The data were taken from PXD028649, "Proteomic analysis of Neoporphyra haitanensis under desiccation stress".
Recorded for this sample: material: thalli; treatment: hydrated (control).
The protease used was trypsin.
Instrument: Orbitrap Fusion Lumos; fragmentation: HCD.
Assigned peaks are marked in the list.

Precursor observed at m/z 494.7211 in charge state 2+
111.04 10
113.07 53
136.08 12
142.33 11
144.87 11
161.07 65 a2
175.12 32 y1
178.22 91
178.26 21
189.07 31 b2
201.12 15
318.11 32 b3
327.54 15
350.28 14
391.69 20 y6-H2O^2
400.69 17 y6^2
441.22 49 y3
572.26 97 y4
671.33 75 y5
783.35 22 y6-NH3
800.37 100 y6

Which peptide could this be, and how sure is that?
GMEVMHER 99%